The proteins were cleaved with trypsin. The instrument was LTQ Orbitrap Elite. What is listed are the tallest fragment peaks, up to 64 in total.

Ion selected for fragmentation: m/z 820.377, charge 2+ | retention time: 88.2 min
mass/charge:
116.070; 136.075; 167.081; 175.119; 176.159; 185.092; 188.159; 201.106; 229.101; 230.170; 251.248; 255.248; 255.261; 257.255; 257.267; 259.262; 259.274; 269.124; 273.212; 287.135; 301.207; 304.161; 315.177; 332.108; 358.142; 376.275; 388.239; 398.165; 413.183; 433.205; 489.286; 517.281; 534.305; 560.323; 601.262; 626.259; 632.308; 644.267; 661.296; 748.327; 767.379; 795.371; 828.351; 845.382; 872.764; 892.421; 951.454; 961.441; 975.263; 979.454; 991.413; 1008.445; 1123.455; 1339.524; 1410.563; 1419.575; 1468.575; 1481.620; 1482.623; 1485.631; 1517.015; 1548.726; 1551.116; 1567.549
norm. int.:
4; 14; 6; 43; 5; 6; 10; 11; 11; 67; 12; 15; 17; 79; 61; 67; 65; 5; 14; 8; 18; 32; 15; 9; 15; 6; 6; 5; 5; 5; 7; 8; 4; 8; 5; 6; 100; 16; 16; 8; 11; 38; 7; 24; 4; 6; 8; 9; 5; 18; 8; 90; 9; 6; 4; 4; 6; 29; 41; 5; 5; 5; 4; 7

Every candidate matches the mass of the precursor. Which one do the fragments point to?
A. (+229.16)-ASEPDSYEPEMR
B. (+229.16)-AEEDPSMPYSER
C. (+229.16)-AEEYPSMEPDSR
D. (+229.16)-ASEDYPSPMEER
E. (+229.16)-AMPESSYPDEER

(+229.16)-ASEDYPSPMEER, listed as D. Matching b and y ions: 8 for A, 4 for B, 3 for C, 14 for D and 5 for E.

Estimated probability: 99%
Peaks accounted for: 136.075 (imm. Y); 167.081 (internal PS-18); 175.119 (y1); 185.092 (internal PS); 201.106 (internal PM-28); 229.101 (internal PM); 230.170 (cleaved tag); 273.212 (a1); 287.135 (y2-17); 301.207 (b1); 304.161 (y2); 332.108 (internal SED); 358.142 (internal PME); 388.239 (b2); 413.183 (internal PSPM); 433.205 (y3); 489.286 (a3); 517.281 (b3); 632.308 (b4); 644.267 (y5-17); 661.296 (y5); 748.327 (y6); 767.379 (a5); 795.371 (b5); 828.351 (y7-17); 845.382 (y7); 892.421 (b6); 951.454 (a7); 961.441 (b7-18); 979.454 (b7); 991.413 (y8-17); 1008.445 (y8)